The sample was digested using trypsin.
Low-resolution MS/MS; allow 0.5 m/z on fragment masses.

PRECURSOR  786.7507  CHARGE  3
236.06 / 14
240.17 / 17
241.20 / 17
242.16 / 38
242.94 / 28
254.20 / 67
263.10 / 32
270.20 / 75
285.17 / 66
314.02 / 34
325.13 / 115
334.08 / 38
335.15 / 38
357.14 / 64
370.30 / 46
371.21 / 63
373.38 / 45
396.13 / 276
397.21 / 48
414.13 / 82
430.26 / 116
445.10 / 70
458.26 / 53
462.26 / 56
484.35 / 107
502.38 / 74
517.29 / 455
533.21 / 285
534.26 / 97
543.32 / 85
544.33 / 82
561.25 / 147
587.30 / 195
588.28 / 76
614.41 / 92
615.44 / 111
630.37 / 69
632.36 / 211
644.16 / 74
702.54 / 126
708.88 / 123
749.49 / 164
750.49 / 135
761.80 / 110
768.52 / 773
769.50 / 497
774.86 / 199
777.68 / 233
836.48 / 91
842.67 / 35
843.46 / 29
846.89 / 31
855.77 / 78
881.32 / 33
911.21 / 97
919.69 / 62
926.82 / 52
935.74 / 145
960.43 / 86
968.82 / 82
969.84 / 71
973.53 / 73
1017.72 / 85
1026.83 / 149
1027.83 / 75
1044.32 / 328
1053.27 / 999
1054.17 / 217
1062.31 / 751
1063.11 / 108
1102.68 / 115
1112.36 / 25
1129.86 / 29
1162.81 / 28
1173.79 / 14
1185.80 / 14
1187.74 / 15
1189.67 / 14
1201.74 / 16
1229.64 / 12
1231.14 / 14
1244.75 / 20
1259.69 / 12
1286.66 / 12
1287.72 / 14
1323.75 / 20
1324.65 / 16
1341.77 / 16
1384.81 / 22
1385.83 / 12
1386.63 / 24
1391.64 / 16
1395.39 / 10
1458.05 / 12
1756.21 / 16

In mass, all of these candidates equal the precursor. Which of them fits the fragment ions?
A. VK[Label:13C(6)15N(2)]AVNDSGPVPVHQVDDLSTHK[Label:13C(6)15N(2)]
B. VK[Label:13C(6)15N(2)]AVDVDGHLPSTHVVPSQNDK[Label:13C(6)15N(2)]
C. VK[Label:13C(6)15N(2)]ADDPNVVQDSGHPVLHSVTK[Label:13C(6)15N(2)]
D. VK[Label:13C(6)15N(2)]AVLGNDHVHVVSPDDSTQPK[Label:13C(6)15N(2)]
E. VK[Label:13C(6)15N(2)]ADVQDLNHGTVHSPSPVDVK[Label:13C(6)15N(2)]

E
The counts of b and y ions that match are 11 for A, 8 for B, 10 for C, 9 for D and 23 for E.

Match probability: 99%
Annotated peaks:
254.20: y2
749.49: y7
836.48: y8
587.30: y11(2+)
855.77: y16(2+)
919.69: y17(2+)
968.82: y18(2+)
1026.83: y19(2+)
1062.31: y20(2+)
325.13: b6(2+)
396.13: b11(3+)
1286.66: b12
644.16: b12(2+)
761.80: b14(2+)
1053.27: b20(2+)
1102.68: b21(2+)
1017.72: y19-H2O(2+)
632.36: b6-NH3
1044.32: b20-H2O(2+)
702.54: b20(3+) or y20-H2O(3+)